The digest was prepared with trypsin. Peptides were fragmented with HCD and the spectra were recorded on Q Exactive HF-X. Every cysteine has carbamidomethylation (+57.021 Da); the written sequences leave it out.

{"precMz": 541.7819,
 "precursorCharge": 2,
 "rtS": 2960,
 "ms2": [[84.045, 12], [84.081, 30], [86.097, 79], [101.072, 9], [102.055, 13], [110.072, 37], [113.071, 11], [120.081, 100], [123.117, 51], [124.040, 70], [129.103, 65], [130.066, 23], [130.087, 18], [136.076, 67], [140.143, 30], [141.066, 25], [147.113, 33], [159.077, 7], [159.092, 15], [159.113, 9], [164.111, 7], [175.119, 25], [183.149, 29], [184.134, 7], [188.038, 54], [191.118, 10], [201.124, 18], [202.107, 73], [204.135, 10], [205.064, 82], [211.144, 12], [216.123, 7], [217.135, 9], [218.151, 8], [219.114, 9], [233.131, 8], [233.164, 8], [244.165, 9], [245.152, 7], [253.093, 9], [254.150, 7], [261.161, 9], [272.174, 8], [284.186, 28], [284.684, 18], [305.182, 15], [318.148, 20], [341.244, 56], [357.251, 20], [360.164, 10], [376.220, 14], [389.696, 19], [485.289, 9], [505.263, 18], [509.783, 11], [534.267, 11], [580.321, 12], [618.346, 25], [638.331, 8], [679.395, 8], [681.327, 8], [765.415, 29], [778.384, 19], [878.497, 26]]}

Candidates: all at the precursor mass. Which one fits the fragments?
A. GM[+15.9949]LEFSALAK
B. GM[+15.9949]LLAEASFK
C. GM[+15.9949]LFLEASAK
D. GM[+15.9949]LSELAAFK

Chosen: C (GM[+15.9949]LFLEASAK).

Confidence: 99%
Peak identities: y1 = 147.113, y2 = 218.151, y3 = 305.182, y4 = 376.220, y5 = 505.263, y6 = 618.346, y7 = 765.415, y8 = 878.497, b2 = 205.064, b3 = 318.148, b7 = 778.384, y1-H2O = 129.103, y1-NH3 = 130.087, y2-NH3 = 201.124, b2-CH4SO = 141.066, b3-CH4SO = 254.150, precursor-CH4SO(2+) = 509.783, immonium E-H2O = 84.045, immonium K-NH3 = 84.081, immonium L/I = 86.097, immonium E = 102.055, immonium F = 120.081